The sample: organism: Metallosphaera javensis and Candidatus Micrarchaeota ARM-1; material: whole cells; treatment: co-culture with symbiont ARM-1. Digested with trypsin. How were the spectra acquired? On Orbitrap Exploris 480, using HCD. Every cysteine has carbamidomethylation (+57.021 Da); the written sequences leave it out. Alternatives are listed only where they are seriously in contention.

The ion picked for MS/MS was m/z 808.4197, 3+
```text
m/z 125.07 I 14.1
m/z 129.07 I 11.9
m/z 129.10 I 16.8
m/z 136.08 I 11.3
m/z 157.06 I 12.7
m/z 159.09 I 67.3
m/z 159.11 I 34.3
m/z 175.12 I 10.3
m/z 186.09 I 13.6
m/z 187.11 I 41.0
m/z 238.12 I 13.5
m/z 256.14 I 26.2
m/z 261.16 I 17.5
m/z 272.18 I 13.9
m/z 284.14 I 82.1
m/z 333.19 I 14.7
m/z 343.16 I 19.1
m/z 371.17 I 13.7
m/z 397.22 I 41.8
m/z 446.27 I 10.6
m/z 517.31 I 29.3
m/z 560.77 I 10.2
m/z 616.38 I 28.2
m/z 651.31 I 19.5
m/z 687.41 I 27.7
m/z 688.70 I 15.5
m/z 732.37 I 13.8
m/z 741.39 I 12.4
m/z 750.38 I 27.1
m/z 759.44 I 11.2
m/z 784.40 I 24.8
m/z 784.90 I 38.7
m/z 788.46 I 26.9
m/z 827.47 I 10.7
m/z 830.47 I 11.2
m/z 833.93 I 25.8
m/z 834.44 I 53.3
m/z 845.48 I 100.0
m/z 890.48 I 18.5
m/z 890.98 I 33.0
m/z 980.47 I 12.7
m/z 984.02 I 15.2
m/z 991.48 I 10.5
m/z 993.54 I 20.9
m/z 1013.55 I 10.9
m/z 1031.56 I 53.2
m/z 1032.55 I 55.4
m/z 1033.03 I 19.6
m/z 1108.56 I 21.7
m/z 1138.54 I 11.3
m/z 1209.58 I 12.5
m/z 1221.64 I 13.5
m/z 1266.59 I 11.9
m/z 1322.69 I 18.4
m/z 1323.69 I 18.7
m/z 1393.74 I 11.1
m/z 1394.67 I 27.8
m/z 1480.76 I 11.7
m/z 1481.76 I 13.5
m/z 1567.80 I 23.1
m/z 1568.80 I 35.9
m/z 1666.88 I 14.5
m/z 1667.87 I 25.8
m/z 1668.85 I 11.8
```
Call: VSSSPWIVSSATLDYAK(me)LNENK (0.65); alternatively VSSSPWIVSSATLDYAKLNE(me)NK (0.25); alternatively another sequence or form (0.10)
Same sequence; the site is what is uncertain.
Measured neutral mass: 2422.237 Da
Assigned peaks, assuming the first:
- 261.16: y2
- 759.44: y6
- 830.47: y7
- 993.54: y8
- 1108.56: y9
- 1221.64: y10
- 1322.69: y11
- 1393.74: y12
- 1480.76: y13
- 1567.80: y14
- 784.40: y14(2+)
- 833.93: y15(2+)
- 890.48: y16(2+)
- 187.11: b2
- 129.10: y1-H2O
- 732.37: y13-NH3(2+)
- 343.16: b4-H2O
- 159.11: a2
- 371.17: internal-SPW
- 397.22: internal-PWI
- 136.08: imm. Y
- 159.09: imm. W
- 784.90: y14(2+)+i
- 890.98: y16(2+)+i
- 1323.69: y11+i
- 1481.76: y13+i
- 1568.80: y14+i